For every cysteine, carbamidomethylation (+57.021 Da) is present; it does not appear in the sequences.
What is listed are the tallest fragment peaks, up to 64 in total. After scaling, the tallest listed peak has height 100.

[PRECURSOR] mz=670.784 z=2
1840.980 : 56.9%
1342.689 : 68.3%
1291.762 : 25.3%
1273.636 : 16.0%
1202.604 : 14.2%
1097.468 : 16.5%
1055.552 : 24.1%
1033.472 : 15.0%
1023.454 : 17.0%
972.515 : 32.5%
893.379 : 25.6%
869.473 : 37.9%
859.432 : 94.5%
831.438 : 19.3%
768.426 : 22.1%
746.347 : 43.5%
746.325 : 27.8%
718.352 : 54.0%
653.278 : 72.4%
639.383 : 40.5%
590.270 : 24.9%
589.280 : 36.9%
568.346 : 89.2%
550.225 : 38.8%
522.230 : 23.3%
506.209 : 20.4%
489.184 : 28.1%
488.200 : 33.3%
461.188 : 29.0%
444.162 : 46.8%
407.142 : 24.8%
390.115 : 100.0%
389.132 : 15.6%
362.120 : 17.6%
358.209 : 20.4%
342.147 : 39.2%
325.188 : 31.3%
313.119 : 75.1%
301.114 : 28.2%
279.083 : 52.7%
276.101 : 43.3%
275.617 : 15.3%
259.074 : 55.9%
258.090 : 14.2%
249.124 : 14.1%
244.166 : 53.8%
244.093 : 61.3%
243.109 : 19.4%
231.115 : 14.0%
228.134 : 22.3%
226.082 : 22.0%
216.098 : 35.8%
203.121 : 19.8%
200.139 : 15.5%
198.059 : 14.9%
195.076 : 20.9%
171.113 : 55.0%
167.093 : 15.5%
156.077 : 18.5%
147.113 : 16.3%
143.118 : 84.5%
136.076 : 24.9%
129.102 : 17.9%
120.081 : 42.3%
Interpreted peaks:
mz,ion
120.081,immonium F
156.077,y1
216.098,a2
226.082,b2-H2O
243.109,y2
244.093,b2
301.114,b3
893.379,y7
1033.472,y9-CH4SO
1097.468,y9
Call: NEGFFDQM(ox)ISH, fair

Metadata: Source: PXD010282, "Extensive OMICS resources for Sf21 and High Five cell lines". The study's record names Spodoptera frugiperda and Trichoplusia ni. The sample: strain: Sf21; material: cells; extract: tryptic peptides, high pH reversed-phase prefractionated; method: MaxQuant Andromeda peak list, HCD FTMS. The digesting enzyme was trypsin. Where isotope peaks gave a fragment's charge, it was converted to its singly charged m/z.